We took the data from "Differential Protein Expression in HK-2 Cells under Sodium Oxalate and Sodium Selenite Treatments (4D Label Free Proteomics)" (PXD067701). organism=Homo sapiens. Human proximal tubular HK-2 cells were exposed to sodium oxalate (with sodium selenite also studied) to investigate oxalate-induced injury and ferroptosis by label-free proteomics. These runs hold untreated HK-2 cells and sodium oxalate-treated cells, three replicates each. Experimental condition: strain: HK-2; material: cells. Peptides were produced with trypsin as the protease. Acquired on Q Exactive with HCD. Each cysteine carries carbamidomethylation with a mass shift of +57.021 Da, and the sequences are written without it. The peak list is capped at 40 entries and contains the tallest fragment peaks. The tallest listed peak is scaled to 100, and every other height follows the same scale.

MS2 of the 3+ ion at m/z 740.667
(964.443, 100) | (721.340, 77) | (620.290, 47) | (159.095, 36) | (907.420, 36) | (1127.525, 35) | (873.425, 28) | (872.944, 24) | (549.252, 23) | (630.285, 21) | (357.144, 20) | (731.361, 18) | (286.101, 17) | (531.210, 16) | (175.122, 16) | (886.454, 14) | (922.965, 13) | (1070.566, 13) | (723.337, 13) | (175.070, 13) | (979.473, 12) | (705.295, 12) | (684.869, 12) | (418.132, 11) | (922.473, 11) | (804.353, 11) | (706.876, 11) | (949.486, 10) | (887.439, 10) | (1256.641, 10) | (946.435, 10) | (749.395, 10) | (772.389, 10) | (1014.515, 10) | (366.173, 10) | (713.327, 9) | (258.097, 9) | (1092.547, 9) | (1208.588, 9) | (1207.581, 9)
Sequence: SSPCCIVTSTYGWTANMER (fairly confident, 90%)
Elemental formula: C92H142N26O32S3; Calculated monoisotopic mass: 2218.9446 Da; Intensity explained: 50%; Bond coverage: 7 of 18; Source protein: Heat shock protein HSP 90-beta (HSP90AB1, P08238); Protein positions: 586-604; Organism: Homo sapiens; Precursor neutral mass: 2218.979 Da; Specificity: one end was not made by the enzyme; Order not fixed by the main ion series: S1-V7, T8-Y11, N16-E18
Peak annotations:
964.443 y8
721.340 y6
620.290 y5
159.095 immonium W
907.420 y7
549.252 y4
630.285 internal PCCIV
531.210 internal PCCI
175.122 y1
804.353 b7
946.435 y8-18